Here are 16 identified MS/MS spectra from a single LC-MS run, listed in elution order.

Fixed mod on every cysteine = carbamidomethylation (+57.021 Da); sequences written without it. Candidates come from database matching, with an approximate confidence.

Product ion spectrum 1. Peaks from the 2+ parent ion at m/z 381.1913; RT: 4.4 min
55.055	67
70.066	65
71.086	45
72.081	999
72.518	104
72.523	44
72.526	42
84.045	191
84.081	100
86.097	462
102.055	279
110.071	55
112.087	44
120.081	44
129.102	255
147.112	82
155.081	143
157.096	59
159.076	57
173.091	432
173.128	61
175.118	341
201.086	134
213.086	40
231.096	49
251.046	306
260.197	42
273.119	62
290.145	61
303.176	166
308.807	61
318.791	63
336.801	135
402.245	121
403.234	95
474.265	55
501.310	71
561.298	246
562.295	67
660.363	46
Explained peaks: 175.118: y_1 +R, 290.145: y_2 +D, 474.265: y_4 +AL, 561.298: y_5 +S, 201.086: b_2 +AE, 273.119: y_2-NH3, 173.091: a_2, 84.045: imm E-H2O, 86.097: imm L/I, 102.055: imm E, 112.087: imm R-NH3
Peptide call: AESALDR
Estimated confidence: very strong, 99%
Mods: none | Chemical formula: C30H52N10O13 | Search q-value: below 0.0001 | Protein: Small ribosomal subunit protein uS3 (rpsC, A0A0K2G9M2) | Position in protein: 214-220 | Observed mass: 760.368 Da | Residues the ladder does not order: A1-E2, A4-L5

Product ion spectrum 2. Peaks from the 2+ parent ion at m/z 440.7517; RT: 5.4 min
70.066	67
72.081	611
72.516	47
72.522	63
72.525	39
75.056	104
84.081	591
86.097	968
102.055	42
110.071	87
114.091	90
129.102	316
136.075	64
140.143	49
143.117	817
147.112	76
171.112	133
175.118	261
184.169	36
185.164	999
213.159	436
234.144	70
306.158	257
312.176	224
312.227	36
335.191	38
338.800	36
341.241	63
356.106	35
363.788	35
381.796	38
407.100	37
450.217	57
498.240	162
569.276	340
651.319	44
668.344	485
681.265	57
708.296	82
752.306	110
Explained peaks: 175.118: y_1 +R, 312.176: y_2 +H, 498.240: y_4 +GE, 569.276: y_5 +A, 668.344: y_6 +V, 213.159: b_2 +VI, 312.227: b_3 +V, 651.319: y_6-NH3, 185.164: a_2, 143.117: int VA-CO, 171.112: int VA, 72.081: imm V, 86.097: imm L/I, 102.055: imm E, 110.071: imm H
Peptide call: VIVAGEHR
Estimated confidence: very strong, 99%
Mods: none | Chemical formula: C38H65N13O11 | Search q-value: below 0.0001 | Protein: Nitrogen regulatory protein P-II (glnB, A0A0K2GJU3) | Position in protein: 14-21 | Observed mass: 879.489 Da | Residues the ladder does not order: V1-I2, G5-E6

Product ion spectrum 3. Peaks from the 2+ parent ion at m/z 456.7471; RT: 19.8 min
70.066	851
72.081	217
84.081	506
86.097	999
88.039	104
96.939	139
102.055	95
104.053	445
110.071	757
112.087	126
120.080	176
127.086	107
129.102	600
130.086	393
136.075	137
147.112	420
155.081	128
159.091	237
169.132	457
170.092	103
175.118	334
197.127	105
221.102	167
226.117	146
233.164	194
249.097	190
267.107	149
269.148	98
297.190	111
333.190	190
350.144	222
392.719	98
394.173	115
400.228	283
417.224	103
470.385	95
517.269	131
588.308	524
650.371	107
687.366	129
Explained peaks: 175.118: y_1 +R, 517.269: y_4 +LND, 588.308: y_5 +A, 687.366: y_6 +V, 392.719: y_7(2+) +P, 226.117: b_3 +AGP, 70.066: imm P, 72.081: imm V, 86.097: imm L/I, 88.039: imm D, 112.087: imm R-NH3
Peptide call: AGPVALNDR
Estimated confidence: very strong, 99%
Mods: none | Chemical formula: C38H65N13O13 | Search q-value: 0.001 | Protein: Endonuclease MutS2 (mutS, A0A0K2GA17) | Position in protein: 301-309 | Observed mass: 911.480 Da | Residues the ladder does not order: A1-G2, L6-D8

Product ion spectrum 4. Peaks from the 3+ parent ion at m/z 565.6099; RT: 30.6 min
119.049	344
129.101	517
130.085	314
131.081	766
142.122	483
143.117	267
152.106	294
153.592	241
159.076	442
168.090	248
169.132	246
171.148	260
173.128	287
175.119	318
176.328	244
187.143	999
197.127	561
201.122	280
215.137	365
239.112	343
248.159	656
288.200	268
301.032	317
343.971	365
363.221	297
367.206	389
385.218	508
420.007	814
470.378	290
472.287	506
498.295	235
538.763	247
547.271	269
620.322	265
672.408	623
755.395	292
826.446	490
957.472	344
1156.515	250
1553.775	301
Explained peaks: 248.159: y_2 +TK, 385.218: y_3 +H, 498.295: y_4 +L, 755.395: y_7 +AGE, 826.446: y_8 +A, 957.472: y_9 +M, 215.137: b_2 +LT, 129.101: y_1-H2O, 130.085: y_1-NH3, 367.206: y_3-H2O, 538.763: y_10-H2O(2+), 197.127: b_2-H2O, 187.143: a_2
Peptide call: LTEGAEHMAAGELHTK
Estimated confidence: strong, 90%
Mods: none | Chemical formula: C71H115N21O25S | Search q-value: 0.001 | Protein: histidine kinase (NITMOv2_4540, A0A0K2GJ87) | Position in protein: 217-232 | Observed mass: 1693.808 Da | Residues the ladder does not order: L1-T2, E3-H7, A10-E12, T15-K16

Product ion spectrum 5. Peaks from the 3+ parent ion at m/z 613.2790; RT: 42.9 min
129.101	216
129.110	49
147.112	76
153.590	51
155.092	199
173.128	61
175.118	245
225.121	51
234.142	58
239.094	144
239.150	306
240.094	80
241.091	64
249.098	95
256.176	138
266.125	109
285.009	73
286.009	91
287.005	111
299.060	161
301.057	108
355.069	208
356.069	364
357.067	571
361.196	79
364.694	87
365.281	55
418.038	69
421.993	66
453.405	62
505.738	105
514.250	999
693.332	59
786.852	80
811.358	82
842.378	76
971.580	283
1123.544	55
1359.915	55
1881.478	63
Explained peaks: 175.118: y_1 +R, 364.694: y_5(2+), 514.250: y_8(2+) +PSD, 786.852: y_13(2+), 266.125: b_2 +HQ, 505.738: y_8-NH3(2+), 842.378: y_14-NH3(2+), 249.098: b_2-NH3, 361.196: b_3-H2O
Peptide call: HQLEGMDPSDRYFSR
Estimated confidence: strong, 90%
Mods: none | Chemical formula: C78H116N24O26S | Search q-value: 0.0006 | Protein: Uncharacterized protein (NITMOv2_0635, A0A0K2G7X3) | Position in protein: 17-31 | Observed mass: 1836.815 Da | Residues the ladder does not order: H1-Q2, L3-D7, P8-D10, R11-S14

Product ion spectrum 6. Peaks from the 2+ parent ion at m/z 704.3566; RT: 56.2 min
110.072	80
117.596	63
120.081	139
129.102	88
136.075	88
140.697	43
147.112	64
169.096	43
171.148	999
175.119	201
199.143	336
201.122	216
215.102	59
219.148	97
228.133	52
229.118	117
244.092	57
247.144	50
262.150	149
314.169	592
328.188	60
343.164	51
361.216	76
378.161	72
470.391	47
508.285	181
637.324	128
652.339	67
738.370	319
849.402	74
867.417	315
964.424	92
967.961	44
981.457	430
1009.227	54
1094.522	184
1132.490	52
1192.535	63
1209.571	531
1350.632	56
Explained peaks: 175.119: y_1 +R, 262.150: y_2 +S, 361.216: y_3 +V, 508.285: y_4 +F, 637.324: y_5 +E, 738.370: y_6 +T, 867.417: y_7 +E, 981.457: y_8 +N, 1209.571: y_10 +DL, 199.143: b_2 +VV, 314.169: b_3 +D, 849.402: y_7-H2O, 964.424: y_8-NH3, 1192.535: y_10-NH3, 171.148: a_2, 201.122: int DL-CO, 215.102: int VD, 219.148: int FV-CO, 228.133: int LN, 229.118: int DL, 244.092: int NE, 247.144: int FV, 378.161: int TEF, 120.081: imm F
Peptide call: VVDLNETEFVSR
Estimated confidence: very strong, 99%
Mods: none | Chemical formula: C61H98N16O22 | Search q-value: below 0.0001 | Protein: Acetolactate synthase small subunit (ilvH, A0A0K2G8V2) | Position in protein: 73-84 | Observed mass: 1406.699 Da | Residues the ladder does not order: none

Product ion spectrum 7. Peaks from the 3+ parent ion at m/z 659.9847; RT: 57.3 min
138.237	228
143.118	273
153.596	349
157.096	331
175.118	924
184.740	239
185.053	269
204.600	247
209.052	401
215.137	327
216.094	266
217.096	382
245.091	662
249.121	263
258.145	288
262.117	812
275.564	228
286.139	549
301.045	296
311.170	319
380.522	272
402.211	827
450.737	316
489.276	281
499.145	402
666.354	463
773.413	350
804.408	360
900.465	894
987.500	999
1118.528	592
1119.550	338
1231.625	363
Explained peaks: 175.118: y_1 +R, 666.354: y_5, 402.211: y_6(2+) +H, 900.465: y_7 +P, 450.737: y_7(2+), 987.500: y_8 +S, 1118.528: y_9 +M, 1231.625: y_10 +I, 262.117: b_2 +FN, 245.091: b_2-NH3, 157.096: int GV, 286.139: int GVE
Peptide call: FNEAGVEIMSPHYTQVR
Estimated confidence: very strong, 99%
Mods: none | Chemical formula: C87H132N24O27S | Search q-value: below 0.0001 | Protein: Putative Small-conductance mechanosensitive channel MscS (NITMOv2_2519, A0A0K2GEC1) | Position in protein: 500-516 | Observed mass: 1976.932 Da | Residues the ladder does not order: F1-N2, E3-E7, Y13-V16

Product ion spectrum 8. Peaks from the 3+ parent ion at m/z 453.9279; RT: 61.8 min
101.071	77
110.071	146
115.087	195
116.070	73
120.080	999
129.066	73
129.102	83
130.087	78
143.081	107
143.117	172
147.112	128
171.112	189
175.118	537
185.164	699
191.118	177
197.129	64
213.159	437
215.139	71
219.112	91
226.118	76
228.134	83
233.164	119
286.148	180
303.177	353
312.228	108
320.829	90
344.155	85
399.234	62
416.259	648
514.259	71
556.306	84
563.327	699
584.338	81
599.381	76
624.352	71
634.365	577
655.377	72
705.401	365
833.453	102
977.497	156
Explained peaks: 175.118: y_1 +R, 303.177: y_2 +Q, 416.259: y_3 +L, 563.327: y_4 +F, 634.365: y_5 +A, 705.401: y_6 +A, 833.453: y_8 +GA, 213.159: b_2 +VL, 312.228: b_3 +V, 584.338: b_7, 655.377: b_8 +A, 286.148: y_2-NH3, 399.234: y_3-NH3, 185.164: a_2, 115.087: int AA-CO, 129.066: int AG, 143.081: int AA, 143.117: int VA-CO, 171.112: int VA, 191.118: int AF-CO, 219.112: int AF, 228.134: int VAG, 101.071: imm Q, 120.080: imm F
Peptide call: VLVAGSGAAAFLQR
Estimated confidence: very strong, 99%
Mods: none | Chemical formula: C61H102N18O17 | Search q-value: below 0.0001 | Protein: Aminomethyltransferase (gcvT, A0A0K2G6S5) | Position in protein: 54-67 | Observed mass: 1358.762 Da | Residues the ladder does not order: V1-L2, A4-S6

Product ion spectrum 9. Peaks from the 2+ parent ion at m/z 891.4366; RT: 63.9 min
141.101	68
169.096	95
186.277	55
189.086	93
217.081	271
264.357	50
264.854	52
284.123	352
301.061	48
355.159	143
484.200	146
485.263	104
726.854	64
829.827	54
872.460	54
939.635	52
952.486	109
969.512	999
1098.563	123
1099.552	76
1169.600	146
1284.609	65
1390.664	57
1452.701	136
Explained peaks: 872.460: y_7, 969.512: y_8 +P, 485.263: y_8(2+), 1098.563: y_9 +E, 1169.600: y_10 +A, 1284.609: y_11 +D, 1452.701: y_13 +PA, 726.854: y_13(2+), 217.081: b_2 +SE, 952.486: y_8-NH3, 189.086: a_2, 141.101: int PA-CO, 169.096: int PA, 284.123: int PAD, 355.159: int PADA, 484.200: int PADAE
Peptide call: SELPADAEPPMIEVQR
Estimated confidence: strong, 90%
Mods: none | Chemical formula: C76H124N20O27S | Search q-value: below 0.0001 | Protein: Multidrug efflux system protein (NITMOv2_0022, A0A0K2G680) | Position in protein: 118-133 | Observed mass: 1780.859 Da | Residues the ladder does not order: S1-E2, P4-A5, P10-R16

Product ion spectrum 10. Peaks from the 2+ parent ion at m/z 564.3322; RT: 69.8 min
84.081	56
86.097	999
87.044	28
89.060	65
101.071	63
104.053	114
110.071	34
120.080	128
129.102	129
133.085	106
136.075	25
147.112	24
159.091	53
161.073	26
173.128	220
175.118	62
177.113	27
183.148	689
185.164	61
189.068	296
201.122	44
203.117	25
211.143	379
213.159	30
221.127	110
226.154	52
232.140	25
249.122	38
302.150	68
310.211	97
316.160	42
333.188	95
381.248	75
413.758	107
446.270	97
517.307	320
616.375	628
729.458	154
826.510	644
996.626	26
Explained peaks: 175.118: y_1 +R, 232.140: y_2 +G, 333.188: y_3 +T, 446.270: y_4 +L, 517.307: y_5 +A, 616.375: y_6 +V, 729.458: y_7 +I, 826.510: y_8 +P, 413.758: y_8(2+), 189.068: b_2 +MG, 302.150: b_3 +I, 316.160: y_3-NH3, 161.073: a_2, 183.148: int IP-CO, 185.164: int IV-CO, 211.143: int IP, 213.159: int IV, 310.211: int PIV, 381.248: int GIPI, 86.097: imm L/I, 104.053: imm M
Peptide call: MGIPIVALTGR
Estimated confidence: very strong, 99%
Mods: none | Chemical formula: C50H90N14O13S | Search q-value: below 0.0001 | Protein: D-arabinose 5-phosphate isomerase (kdsD, A0A0K2GFH1) | Position in protein: 135-145 | Observed mass: 1126.650 Da | Residues the ladder does not order: M1-G2

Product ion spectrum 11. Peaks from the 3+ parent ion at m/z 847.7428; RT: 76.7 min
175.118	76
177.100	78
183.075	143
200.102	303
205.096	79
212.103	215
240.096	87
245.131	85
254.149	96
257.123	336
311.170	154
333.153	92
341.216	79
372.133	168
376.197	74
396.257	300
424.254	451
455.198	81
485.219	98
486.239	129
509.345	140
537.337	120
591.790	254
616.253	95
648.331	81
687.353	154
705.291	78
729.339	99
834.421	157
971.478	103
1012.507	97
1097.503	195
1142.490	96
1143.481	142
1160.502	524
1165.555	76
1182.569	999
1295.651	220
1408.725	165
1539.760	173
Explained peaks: 175.118: y_1 +R, 687.353: y_6, 834.421: y_7 +F, 971.478: y_8 +H, 486.239: y_8(2+), 1182.569: y_10 +PN, 591.790: y_10(2+), 1295.651: y_11 +L, 648.331: y_11(2+), 1408.725: y_12 +L, 1539.760: y_13 +M, 1012.507: y_17(2+), 200.102: b_2 +AQ, 257.123: b_3 +G, 729.339: b_7, 1165.555: y_10-NH3, 183.075: b_2-NH3, 240.096: b_3-NH3, 177.100: int GF-CO, 205.096: int GF, 212.103: int NP, 245.131: int IM, 333.153: int QGF, 372.133: int PNC, 485.219: int PNCI, 616.253: int PNCIM
Peptide call: AQGFNPNCIMLLPNHFQQAGQR
Estimated confidence: very strong, 99%
Mods: only the fixed ones | Chemical formula: C110H169N35O31S2 | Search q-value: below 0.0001 | Protein: YncE family protein (NITMOv2_1877, A0A0K2GCH2) | Position in protein: 365-386 | Observed mass: 2540.207 Da | Residues the ladder does not order: A1-Q2, F4-N5, P6-N7, C8-I9, P13-N14, Q17-Q21

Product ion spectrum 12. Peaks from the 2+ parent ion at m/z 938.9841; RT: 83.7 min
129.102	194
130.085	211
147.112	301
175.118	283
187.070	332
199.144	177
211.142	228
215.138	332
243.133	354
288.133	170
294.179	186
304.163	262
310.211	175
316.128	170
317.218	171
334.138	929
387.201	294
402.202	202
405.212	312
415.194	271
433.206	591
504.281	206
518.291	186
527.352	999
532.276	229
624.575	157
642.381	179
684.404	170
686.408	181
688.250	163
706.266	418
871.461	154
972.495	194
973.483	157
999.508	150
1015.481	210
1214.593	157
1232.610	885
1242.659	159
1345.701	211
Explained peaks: 147.112: y_1 +K, 317.218: y_3 +VA, 527.352: y_5 +PI, 642.381: y_6 +D, 871.461: y_8 +ND, 972.495: y_9 +T, 1232.610: y_11 +PY, 1345.701: y_12 +L, 187.070: b_2 +EG, 334.138: b_3 +F, 433.206: b_4 +V, 532.276: b_5 +V, 129.102: y_1-H2O, 130.085: y_1-NH3, 1214.593: y_11-H2O, 316.128: b_3-H2O, 415.194: b_4-H2O, 405.212: a_4, 504.281: a_5, 199.144: int VV, 211.142: int LP, 304.163: int GFV, 310.211: int VLP, 706.266: int PYTNDD
Peptide call: EGFVVLPYTNDDPIVAK
Estimated confidence: very strong, 99%
Mods: none | Chemical formula: C87H133N19O27 | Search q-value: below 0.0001 | Protein: Thiazole synthase (thiG, A0A0K2GH65) | Position in protein: 127-143 | Observed mass: 1875.954 Da | Residues the ladder does not order: E1-G2, P7-Y8, N10-D11, P13-I14, V15-A16

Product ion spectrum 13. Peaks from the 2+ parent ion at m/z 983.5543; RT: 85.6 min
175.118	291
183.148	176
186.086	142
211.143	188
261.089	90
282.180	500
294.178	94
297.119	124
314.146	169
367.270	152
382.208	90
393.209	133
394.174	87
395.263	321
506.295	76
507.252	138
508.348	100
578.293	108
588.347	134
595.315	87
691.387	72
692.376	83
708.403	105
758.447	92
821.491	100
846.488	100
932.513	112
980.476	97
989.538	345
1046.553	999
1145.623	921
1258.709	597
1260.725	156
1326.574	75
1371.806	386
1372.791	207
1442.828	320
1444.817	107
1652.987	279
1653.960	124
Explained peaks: 175.118: y_1 +R, 588.347: y_6, 758.447: y_8 +GI, 932.513: y_10 +SS, 989.538: y_11 +G, 1046.553: y_12 +G, 1145.623: y_13 +V, 1258.709: y_14 +I, 1371.806: y_15 +L, 1442.828: y_16 +A, 1652.987: y_18 +PL, 186.086: b_2 +AN, 314.146: b_3 +Q, 595.315: b_6 +PLA, 708.403: b_7 +L, 821.491: b_8 +I, 297.119: b_3-NH3, 394.174: b_4-NH3, 507.252: b_5-NH3, 578.293: b_6-NH3, 691.387: b_7-NH3, 183.148: int PL-CO, 211.143: int PL, 282.180: int PLA, 395.263: int PLAL, 508.348: int PLALI
Peptide call: ANQPLALIVGGSSGIGLATAR
Estimated confidence: very strong, 98%
Mods: none | Chemical formula: C85H148N26O27 | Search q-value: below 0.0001 | Protein: Putative 3-oxoacyl-(Acyl-carrier-protein) reductase (NITMOv2_4239, A0A0K2GI21) | Position in protein: 4-24 | Observed mass: 1965.094 Da | Residues the ladder does not order: A1-N2, P4-L5, G14-I15, G16-A20

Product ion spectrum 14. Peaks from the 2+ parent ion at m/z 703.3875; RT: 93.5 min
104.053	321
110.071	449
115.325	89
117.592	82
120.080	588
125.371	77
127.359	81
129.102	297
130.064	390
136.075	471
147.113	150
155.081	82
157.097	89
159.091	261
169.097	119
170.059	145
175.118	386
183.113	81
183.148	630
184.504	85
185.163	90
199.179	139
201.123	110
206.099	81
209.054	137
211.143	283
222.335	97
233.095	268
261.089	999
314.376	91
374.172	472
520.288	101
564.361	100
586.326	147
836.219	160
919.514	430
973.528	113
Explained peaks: 147.113: y_1 +K, 919.514: y_8, 261.089: b_2 +ME, 374.172: b_3 +L, 129.102: y_1-H2O, 233.095: a_2, 104.053: imm M, 136.075: imm Y
Peptide call: MELIPALTNYLK
Estimated confidence: strong, 90%
Mods: none | Chemical formula: C65H108N14O18S | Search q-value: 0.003 | Protein: Putative Histidine kinase with N-terminal NAD-binding region (NITMOv2_0123, A0A0K2G6J5) | Position in protein: 227-238 | Observed mass: 1404.760 Da | Residues the ladder does not order: M1-E2, P5-L11

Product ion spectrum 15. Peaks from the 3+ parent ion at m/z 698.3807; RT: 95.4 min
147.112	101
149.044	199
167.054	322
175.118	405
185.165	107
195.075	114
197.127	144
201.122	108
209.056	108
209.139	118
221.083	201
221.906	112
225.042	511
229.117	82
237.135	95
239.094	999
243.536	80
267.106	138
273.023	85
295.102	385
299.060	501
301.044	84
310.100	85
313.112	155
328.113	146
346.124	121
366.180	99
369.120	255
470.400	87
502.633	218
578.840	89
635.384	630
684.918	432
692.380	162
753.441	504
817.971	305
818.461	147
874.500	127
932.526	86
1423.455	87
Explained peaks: 175.118: y_1 +R, 578.840: y_10(2+), 635.384: y_11(2+) +I, 684.918: y_12(2+) +V, 753.441: y_13(2+) +H, 817.971: y_14(2+) +E, 874.500: y_15(2+) +L, 346.124: b_3 +ETD, 328.113: b_3-H2O, 692.380: precursor-H2O(3+)
Peptide call: ETDLEHVILVLNTIRGDR
Estimated confidence: strong, 90%
Mods: none | Chemical formula: C90H153N27O30 | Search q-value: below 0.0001 | Protein: precorrin-2 dehydrogenase (NITMOv2_1745, A0A0K2GB39) | Position in protein: 70-87 | Observed mass: 2092.120 Da | Residues the ladder does not order: E1-D3, L9-D17

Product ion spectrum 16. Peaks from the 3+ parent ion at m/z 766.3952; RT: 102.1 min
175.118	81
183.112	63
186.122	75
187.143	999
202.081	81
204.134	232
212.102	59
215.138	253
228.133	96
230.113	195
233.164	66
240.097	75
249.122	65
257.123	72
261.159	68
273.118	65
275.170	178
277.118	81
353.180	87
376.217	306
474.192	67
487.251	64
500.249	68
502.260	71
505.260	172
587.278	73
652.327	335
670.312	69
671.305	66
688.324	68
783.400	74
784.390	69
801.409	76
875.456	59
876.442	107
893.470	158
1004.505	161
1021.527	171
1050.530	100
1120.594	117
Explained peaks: 204.134: y_2 +GK, 275.170: y_3 +A, 376.217: y_4 +T, 505.260: y_5 +E, 652.327: y_6 +F, 893.470: y_8 +QL, 1021.527: y_9 +Q, 1120.594: y_10 +V, 215.138: b_2 +TI, 688.324: b_7, 801.409: b_8 +L, 186.122: y_2-H2O, 487.251: y_5-H2O, 875.456: y_8-H2O, 876.442: y_8-NH3, 1004.505: y_9-NH3, 502.260: y_9-H2O(2+), 670.312: b_7-H2O, 783.400: b_8-H2O, 187.143: a_2, 202.081: int SN, 212.102: int TQ-H2O, 228.133: int QV, 230.113: int TQ, 233.164: int LF-CO, 249.122: int FT, 257.123: int QQ, 261.159: int LF, 273.118: int SGQ, 277.118: int FE
Peptide call: TISNSGQLFTQVQQLFETAGK
Estimated confidence: very strong, 99%
Mods: none | Chemical formula: C101H161N27O34 | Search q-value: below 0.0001 | Protein: Putative Outer membrane protein TolC (NITMOv2_2412, A0A0K2GDZ7) | Position in protein: 106-126 | Observed mass: 2296.164 Da | Residues the ladder does not order: T1-I2, S3-Q7, F9-Q11, Q14-L15, G20-K21

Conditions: Sample from Nitrospira moscoviensis. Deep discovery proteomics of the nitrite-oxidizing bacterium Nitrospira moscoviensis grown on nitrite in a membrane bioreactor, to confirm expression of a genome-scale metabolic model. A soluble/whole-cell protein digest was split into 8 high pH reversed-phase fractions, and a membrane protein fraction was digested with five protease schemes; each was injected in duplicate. Experimental condition: run type: fraction series; strain: M-1; genome: NZ_CP011801.1; material: cells; medium: NOB mineral salts medium with nitrite; setting: membrane bioreactor, steady state; extract: soluble protein fraction, high pH reversed-phase fractionated; fraction: high pH fraction 8. Proteins were digested with trypsin. Instrument for these spectra: Q Exactive.